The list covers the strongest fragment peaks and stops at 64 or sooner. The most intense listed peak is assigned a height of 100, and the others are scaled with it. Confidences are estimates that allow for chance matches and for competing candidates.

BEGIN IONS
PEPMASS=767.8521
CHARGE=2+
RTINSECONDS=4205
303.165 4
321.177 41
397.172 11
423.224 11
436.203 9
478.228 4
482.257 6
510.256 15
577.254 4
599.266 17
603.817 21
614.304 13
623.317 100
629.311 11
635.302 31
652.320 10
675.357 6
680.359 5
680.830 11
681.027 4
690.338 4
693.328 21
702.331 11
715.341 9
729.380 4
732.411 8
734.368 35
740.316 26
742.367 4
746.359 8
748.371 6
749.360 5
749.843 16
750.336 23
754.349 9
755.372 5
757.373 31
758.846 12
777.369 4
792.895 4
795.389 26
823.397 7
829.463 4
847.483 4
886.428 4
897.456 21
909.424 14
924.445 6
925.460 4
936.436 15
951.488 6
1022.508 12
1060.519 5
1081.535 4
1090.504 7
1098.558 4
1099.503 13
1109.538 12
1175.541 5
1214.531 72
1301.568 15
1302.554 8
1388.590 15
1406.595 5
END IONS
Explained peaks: {"y3 +SSK": 321.177, "y4 +D": 436.203, "y5 +Y": 599.266, "y7 +PV": 795.389, "y8 +R": 951.488, "y9 +F": 1098.558, "y10(2+) +F": 623.317, "y11(2+) +D": 680.830, "b6": 740.316, "b8 +PV": 936.436, "b9 +Y": 1099.503, "b10 +D": 1214.531, "b11 +S": 1301.568, "b12 +S": 1388.590, "y3-H2O": 303.165, "y9-NH3": 1081.535, "p-H2O(2+)": 758.846}
First choice: ACDFFRPVYDSSK
Est. probability: 99%
Elemental formula: C69H99N17O21S
Calculated monoisotopic mass: 1533.6922 Da
Share of listed intensity explained: 45%
Order taken from the database: A1-C2, P7-V8

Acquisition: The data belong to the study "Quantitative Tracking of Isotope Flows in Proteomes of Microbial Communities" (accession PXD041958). The study develops a proteomic stable isotope probing method that identifies and quantifies 15N incorporation into thousands of proteins from microbial community samples. It was validated with acid mine drainage biofilm standards of known 15N enrichment and then used to follow 15N flow from established into regrowing biofilms over time. These runs are repeat injections of one dynamic SIP sample at the first time point. Conditions of this sample: organism: acid mine drainage microbial community; material: biofilm; time: time point 0; setting: laboratory bioreactor, 40 °C, aerobic. Protease used: trypsin. Instrument and fragmentation method: LTQ Orbitrap Velos, CID.